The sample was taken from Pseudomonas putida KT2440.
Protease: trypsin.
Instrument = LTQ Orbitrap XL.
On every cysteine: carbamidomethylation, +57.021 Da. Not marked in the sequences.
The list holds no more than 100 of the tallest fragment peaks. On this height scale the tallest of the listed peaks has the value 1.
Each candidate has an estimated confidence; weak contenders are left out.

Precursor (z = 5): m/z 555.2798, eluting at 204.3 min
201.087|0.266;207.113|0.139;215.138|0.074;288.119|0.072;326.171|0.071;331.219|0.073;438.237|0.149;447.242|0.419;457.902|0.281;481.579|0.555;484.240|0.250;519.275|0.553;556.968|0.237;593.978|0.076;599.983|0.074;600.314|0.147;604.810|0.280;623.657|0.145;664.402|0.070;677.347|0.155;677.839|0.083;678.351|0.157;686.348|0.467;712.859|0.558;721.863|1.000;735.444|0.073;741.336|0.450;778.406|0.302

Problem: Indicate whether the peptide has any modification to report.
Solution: None.

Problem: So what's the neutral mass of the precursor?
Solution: 2771.363 Da, i.e. (m/z − 1.00728) × 5.

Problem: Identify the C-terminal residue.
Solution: R (arginine).

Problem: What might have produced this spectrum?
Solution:
  TGEPVEQYAELIAYVTDRPGHDRR [0.99]

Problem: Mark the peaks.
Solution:
331.22 → y_2
447.24 → y_7++
604.81 → y_10++
686.35 → y_11++
457.90 → y_11+++
721.86 → y_12++
481.58 → y_12+++
778.41 → y_13++
519.28 → y_13+++
556.97 → y_14+++
599.98 → y_15+++
623.66 → y_16+++
288.12 → b_3
484.24 → b_5
741.34 → b_7
438.24 → y_7-H2O++
677.35 → y_11-H2O++
677.84 → y_11-NH3++
712.86 → y_12-H2O++
201.09 → internal-AE
326.17 → internal-EPV
600.31 → y_15+++ iso1

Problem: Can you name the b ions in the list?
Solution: b3, b5 and b7.